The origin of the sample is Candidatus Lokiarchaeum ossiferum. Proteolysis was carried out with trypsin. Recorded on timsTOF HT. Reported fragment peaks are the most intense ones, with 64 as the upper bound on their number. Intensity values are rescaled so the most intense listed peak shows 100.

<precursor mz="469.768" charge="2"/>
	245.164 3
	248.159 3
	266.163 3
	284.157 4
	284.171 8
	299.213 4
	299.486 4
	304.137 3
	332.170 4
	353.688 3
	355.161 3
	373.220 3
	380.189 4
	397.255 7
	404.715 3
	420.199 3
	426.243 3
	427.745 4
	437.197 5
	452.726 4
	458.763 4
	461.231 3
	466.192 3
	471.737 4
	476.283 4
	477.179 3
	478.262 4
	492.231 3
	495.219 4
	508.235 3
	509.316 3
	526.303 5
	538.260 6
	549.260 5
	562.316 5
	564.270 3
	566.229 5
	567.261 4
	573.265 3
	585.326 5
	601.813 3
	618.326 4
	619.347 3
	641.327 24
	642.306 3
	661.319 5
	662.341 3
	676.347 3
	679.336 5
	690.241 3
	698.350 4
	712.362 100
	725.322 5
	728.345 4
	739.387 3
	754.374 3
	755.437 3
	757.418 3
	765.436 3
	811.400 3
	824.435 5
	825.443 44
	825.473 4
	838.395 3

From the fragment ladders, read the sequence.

Given a precursor m/z of 469.768 and a charge of 2+, the neutral mass equals 937.521 Da.

Series: y; read from: C-terminus; start: water plus a proton (19.018):
y2 284.171: +265.153 = a gap that fits H + K (order open)
y3 397.255: +113.084 = L/I
y4 526.303: +129.048 = E
y5 641.327: +115.024 = D
y6 712.362: +71.035 = A
y7 825.443: +113.081 = L/I
Subtracting the last y ion from MH+: 113.09 = L/I

That gives LLADEL<265.153>; these steps do not settle the rest. Leu and Ile weigh the same, so both are written L.

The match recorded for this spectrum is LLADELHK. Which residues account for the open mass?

HK weighs 265.154, for the gap of 265.153.
Its calculated mass is 937.523 Da, and the precursor gives 937.521.

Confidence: secure, 99%
Fragment annotation:
284.171  y2
397.255  y3
526.303  y4
641.327  y5
712.362  y6
825.443  y7
266.163  y2-H2O
404.715  y7-NH3^2+
495.219  internal DELH